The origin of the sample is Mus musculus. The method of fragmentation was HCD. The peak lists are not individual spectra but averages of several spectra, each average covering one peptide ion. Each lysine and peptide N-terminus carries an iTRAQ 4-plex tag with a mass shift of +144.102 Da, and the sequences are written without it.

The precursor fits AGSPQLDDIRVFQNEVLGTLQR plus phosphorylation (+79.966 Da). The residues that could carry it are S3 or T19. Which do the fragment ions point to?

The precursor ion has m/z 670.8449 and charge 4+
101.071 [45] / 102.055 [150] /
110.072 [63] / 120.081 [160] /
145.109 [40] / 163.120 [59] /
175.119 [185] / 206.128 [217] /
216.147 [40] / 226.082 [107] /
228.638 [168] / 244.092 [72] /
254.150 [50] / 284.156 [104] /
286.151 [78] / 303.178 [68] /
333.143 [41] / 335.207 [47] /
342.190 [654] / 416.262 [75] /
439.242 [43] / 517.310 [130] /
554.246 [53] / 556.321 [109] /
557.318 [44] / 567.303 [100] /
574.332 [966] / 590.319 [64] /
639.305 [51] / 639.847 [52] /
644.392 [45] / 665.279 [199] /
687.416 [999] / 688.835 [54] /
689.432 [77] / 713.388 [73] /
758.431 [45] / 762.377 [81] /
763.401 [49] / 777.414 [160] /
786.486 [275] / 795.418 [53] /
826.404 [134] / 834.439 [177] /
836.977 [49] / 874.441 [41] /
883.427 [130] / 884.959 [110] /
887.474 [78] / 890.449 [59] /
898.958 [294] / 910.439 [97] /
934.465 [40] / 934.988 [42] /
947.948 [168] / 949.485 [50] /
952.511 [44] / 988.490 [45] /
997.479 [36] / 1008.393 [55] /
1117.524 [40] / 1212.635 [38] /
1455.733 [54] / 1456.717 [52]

With the modification at S3, the peptide reads AGS[Phospho]PQLDDIRVFQNEVLGTLQR. For y5 at 574.332, y6 at 687.416 and y7 at 786.486, S3 gives a match and placement on T19 gives none.

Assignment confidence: very strong
Fragment ions:
175.12,y1
303.18,y2
416.26,y3
517.31,y4
574.33,y5
687.42,y6
786.49,y7
836.98,y14++
216.15,b1
665.28,b5
639.31,b10++
688.84,b11++
762.38,b12++
826.40,b13++
883.43,b14++
947.95,b15++
997.48,b16++
286.15,y2-NH3
556.32,y5-H2O
335.21,y6-H2O++
342.19,b3-H3PO4
439.24,b4-H3PO4
567.30,b5-H3PO4
795.42,b7-H3PO4
910.44,b8-H3PO4
590.32,b10-H3PO4++
639.85,b11-H3PO4++
713.39,b12-H3PO4++
777.41,b13-H3PO4++
834.44,b14-H3PO4++
898.96,b15-H3PO4++
226.08,int. NE-H2O
244.09,int. NE
101.07,imm. Q
102.06,imm. E
120.08,imm. F
145.11,cleaved tag
557.32,y5-H2O iso1